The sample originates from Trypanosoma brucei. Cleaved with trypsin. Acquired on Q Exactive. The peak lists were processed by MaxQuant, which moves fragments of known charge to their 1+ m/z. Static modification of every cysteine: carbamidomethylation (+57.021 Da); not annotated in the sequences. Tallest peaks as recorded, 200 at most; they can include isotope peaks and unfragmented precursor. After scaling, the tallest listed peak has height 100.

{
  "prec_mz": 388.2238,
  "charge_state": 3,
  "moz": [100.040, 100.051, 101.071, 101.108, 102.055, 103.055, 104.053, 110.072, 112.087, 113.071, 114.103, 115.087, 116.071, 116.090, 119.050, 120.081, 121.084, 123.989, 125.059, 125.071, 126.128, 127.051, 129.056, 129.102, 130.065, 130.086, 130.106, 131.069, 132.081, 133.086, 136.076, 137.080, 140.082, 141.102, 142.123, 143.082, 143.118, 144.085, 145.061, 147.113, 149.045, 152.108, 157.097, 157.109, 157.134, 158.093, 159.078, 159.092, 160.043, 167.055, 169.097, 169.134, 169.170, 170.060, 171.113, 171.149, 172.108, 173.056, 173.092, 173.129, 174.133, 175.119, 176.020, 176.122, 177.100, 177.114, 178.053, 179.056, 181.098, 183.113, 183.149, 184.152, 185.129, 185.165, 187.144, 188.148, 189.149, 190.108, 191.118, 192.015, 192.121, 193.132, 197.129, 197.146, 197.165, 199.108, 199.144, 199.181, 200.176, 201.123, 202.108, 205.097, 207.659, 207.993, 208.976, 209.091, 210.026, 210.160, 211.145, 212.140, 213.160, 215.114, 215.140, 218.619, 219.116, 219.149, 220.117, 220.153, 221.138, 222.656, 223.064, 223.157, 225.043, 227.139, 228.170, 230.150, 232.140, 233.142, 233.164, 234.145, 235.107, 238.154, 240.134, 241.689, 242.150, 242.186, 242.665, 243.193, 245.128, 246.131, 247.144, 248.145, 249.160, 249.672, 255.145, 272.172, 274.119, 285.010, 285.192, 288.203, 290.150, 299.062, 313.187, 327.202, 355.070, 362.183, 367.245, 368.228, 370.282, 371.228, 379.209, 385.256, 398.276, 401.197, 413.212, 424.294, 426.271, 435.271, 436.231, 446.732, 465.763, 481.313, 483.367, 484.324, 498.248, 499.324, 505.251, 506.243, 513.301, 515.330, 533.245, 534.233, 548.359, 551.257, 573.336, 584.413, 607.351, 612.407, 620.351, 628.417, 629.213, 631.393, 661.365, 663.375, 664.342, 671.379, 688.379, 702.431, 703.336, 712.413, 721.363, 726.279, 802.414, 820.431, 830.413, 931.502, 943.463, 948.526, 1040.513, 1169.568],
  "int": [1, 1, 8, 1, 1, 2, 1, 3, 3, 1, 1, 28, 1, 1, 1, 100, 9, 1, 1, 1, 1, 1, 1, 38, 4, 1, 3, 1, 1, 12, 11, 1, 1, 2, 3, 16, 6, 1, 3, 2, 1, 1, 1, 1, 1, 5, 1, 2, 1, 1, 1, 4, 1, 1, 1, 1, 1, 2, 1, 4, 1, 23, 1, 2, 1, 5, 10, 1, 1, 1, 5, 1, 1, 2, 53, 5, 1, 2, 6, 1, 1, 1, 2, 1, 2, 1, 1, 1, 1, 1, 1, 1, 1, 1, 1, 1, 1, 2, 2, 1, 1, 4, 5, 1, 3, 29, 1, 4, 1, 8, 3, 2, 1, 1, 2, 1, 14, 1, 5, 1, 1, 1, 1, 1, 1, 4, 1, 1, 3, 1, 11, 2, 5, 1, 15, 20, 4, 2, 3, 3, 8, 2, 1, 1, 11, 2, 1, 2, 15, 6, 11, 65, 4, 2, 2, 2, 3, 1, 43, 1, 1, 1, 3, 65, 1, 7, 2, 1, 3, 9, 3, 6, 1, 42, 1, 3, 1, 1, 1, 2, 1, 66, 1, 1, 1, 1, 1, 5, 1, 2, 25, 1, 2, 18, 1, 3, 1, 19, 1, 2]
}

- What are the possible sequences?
  TIKVGIN(+0.98)GFGR
Probability: 99%

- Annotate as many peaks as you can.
  y1 175.119
y2 232.140
y3 379.209
y3^2 190.108
y4 436.231
y4^2 218.619
y5 551.257
y6 664.342
y7 721.363
y8 820.431
y9 948.526
b2 215.140
b5 499.324
b6 612.407
y1-H2O 157.109
y1-NH3 158.093
y2-NH3 215.114
y3-NH3 362.183
y5-NH3 534.233
y9-NH3 931.502
b2-H2O 197.129
b4-H2O 424.294
b5-H2O 481.313
a2 187.144
a6 584.413
internal KVG 285.192
internal IKVG 398.276
immonium K 101.108
immonium R-NH3 112.087
immonium F 120.081
immonium F isotope 121.084
y1 isotope 176.122
a2 isotope 188.148
a2 2nd isotope 189.149
y2 isotope 233.142